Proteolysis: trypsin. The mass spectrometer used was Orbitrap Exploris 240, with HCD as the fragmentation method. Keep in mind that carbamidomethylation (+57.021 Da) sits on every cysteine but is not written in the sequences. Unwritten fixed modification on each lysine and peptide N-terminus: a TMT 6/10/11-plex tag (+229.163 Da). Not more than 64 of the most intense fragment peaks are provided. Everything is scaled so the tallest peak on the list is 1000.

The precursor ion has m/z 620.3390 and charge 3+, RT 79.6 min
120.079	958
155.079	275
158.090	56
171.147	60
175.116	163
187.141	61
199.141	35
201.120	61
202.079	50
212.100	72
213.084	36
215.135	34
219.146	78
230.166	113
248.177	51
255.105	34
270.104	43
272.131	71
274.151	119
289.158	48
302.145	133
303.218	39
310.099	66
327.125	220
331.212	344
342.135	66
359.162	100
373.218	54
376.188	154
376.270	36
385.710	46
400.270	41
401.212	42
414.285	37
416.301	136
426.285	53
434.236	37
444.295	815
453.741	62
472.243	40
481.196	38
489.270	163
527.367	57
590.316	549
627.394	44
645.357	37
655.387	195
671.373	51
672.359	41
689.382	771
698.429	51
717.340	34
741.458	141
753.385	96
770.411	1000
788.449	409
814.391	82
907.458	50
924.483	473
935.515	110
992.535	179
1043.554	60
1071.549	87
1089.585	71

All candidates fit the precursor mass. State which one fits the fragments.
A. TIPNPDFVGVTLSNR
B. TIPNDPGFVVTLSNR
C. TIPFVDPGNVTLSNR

Result: B, TIPNDPGFVVTLSNR. Count the b and y ions that match: 10 for A, 16 for B and 8 for C.

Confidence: 99%
Assignments: F immonium 120.079, internal PG 155.079, y1-NH3 158.090, internal VV-CO 171.147, y1 175.116, internal TL-CO 187.141, internal VV 199.141, internal VT 201.120, internal SN 202.079, internal PN 212.100, internal DP 213.084, internal TL 215.135, tag ion 230.166, internal DPG 270.104, y2-NH3 272.131, y2 289.158, internal PGF 302.145, a1 303.218, internal PND 327.125, b1 331.212, y3-NH3 359.162, y3 376.188, internal PGFV 401.212, a2 416.301, b2-H2O 426.285, b2 444.295, y4-NH3 472.243, internal PNDPG 481.196, y4 489.270, y5 590.316, a4 627.394, b4 655.387, y6-H2O 671.373, y6-NH3 672.359, y6 689.382, b5-NH3 753.385, b5 770.411, y7 788.449, b7-NH3 907.458, b7 924.483, y8 935.515, y9 992.535, a8 1043.554, b8 1071.549, y10 1089.585